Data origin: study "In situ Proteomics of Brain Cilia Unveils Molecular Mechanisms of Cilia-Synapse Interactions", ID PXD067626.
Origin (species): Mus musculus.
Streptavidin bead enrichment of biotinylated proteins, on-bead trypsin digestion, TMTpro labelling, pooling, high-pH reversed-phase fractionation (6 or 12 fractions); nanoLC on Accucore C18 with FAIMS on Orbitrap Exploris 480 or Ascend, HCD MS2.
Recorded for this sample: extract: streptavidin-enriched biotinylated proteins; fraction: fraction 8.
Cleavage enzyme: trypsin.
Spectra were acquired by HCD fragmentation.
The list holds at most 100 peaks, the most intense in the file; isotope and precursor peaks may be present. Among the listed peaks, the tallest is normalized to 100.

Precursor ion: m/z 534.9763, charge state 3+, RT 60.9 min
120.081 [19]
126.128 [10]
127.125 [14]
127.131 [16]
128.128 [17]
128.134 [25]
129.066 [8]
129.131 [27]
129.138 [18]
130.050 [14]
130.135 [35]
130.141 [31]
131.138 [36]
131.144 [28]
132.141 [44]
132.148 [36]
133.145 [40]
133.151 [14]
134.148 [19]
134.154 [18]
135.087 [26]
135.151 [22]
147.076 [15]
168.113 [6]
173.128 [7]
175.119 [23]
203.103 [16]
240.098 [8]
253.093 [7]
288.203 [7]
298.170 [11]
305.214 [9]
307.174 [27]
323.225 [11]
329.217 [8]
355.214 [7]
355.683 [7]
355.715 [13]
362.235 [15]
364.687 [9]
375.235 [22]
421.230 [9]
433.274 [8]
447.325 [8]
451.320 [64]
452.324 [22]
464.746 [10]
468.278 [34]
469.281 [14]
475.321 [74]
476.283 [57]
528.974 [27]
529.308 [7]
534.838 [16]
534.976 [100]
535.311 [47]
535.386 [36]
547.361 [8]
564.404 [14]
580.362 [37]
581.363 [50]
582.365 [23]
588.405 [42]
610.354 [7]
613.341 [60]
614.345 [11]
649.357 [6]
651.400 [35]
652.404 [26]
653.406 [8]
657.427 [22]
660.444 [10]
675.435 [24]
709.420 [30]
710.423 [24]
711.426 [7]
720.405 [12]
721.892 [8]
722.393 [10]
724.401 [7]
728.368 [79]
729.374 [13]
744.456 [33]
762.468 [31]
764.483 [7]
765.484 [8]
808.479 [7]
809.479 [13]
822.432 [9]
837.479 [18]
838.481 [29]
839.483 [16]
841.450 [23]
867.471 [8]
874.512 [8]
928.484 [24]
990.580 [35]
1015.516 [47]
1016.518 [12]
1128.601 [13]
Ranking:
1. [TMTpro]-GLLSSLDHTSIR | 99%
Modifications: a TMTpro tag on the N-terminus
Monoisotopic mass: 1601.9062 Da
Bonds covered: 11 of 11
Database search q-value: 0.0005
Source protein: Cytochrome c1, heme protein, mitochondrial (Cyc1, Q9D0M3)
Protein positions: 100-111
Order not shown by the fragments: none
Peak annotations:
ion	m/z
y1	175.119
y2	288.203
y3	375.235
y4	476.283
y5	613.341
y5++	307.174
y6	728.368
y6++	364.687
y7	841.450
y7++	421.230
y8	928.484
y8++	464.746
y9	1015.516
y10	1128.601
b1	362.235
b2	475.321
b3	588.405
b4	675.435
b5	762.468
b7	990.580
y5-H2O++	298.170
y6-H2O++	355.683
b4-H2O	657.427
b5-H2O	744.456
b10-H2O++	649.357
a2	447.325
parent-H2O+++	528.974
parent+++	534.976
internal DH	253.093
tag ion	305.214
tag reporter	126.128
tag reporter	127.125
tag reporter	127.131
tag reporter	128.128
tag reporter	128.134
tag reporter	129.131
tag reporter	129.138
tag reporter	130.135
tag reporter	130.141
tag reporter	131.138
tag reporter	131.144
tag reporter	132.141
tag reporter	132.148
tag reporter	133.145
tag reporter	133.151
tag reporter	134.148
tag reporter	134.154
tag reporter	135.151
parent-H2O+++ isotope	529.308
parent+++ isotope	535.311
y5 isotope	614.345
y6 isotope	729.374
y9 isotope	1016.518